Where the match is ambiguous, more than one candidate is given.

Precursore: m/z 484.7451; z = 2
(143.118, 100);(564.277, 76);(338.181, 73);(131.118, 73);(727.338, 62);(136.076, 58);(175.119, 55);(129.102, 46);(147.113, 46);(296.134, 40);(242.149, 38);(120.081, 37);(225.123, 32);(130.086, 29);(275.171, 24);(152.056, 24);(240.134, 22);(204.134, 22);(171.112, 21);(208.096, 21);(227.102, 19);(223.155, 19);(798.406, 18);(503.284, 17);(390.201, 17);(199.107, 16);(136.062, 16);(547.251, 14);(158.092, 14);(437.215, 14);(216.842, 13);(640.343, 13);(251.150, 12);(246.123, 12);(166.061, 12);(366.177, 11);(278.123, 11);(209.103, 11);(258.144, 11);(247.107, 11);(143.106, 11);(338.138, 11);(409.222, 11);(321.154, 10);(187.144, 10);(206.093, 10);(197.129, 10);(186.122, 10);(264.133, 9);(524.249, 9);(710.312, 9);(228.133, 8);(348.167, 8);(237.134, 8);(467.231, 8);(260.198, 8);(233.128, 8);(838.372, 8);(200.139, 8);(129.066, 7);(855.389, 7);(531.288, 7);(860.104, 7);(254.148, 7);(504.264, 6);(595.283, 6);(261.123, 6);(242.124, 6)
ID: LQYPEYR
Confidence: 0.99
Chemical formula: C45H65N11O13
Monoisotopic mass: 967.4763 Da
Cleavages seen: 6 of 6
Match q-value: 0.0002
Species: Proteus mirabilis
Observed mass: 967.476 Da
Order taken from the database: none
Annotation: {"Y immonium": 136.076, "y1-NH3": 158.092, "y1": 175.119, "b2-NH3": 225.123, "b2": 242.149, "y2-NH3": 321.154, "y2": 338.181, "y3": 467.231, "y4-NH3": 547.251, "y4": 564.277, "y5-NH3": 710.312, "y5": 727.338, "y6-NH3": 838.372, "y6": 855.389}

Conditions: The study covers Candida albicans and Proteus mirabilis HI4320. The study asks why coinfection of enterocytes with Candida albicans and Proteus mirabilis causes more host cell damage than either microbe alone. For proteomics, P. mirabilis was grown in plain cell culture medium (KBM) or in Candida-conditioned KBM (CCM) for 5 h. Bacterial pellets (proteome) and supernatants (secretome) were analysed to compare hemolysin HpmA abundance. Recorded for this sample: strain: HI4320; medium: KBM cell culture medium; treatment: none (unconditioned medium); time: 5 h. Enzyme: trypsin. Instrument used: Q Exactive HF.